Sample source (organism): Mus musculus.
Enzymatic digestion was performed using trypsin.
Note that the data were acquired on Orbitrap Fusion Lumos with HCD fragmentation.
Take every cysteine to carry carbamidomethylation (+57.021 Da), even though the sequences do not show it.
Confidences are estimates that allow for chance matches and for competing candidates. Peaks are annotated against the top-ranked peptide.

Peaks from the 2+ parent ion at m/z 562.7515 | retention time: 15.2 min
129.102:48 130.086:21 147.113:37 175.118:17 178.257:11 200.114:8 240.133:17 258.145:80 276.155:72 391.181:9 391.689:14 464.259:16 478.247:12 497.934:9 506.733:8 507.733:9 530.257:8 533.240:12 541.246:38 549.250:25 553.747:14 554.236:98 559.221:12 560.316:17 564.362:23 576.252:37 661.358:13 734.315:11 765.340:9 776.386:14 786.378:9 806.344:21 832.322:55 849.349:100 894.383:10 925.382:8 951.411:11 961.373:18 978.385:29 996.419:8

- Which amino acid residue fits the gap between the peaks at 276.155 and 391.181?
  The match is aspartate (D): gap 115.026, residue mass 115.027.

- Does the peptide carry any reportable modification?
  Yes, it is modified: carbamylation on the N-terminus.

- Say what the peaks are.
  147.113 y(1) +K, 276.155 y(2) +E, 391.181 y(3) +D, 549.250 y(5) +GT, 925.382 y(8) +FND, 200.114 b(1) +[+43.0058]-R, 576.252 b(4) +FND, 734.315 b(6) +GT, 849.349 b(7) +D, 978.385 b(8) +E, 129.102 y(1)-H2O, 130.086 y(1)-NH3, 258.145 y(2)-H2O, 559.221 b(4)-NH3, 832.322 b(7)-NH3, 553.747 parent-H2O²⁺, 554.236 parent-NH3²⁺

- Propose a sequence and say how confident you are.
  [+43.0058]-RFNDGTDEK, probability 90%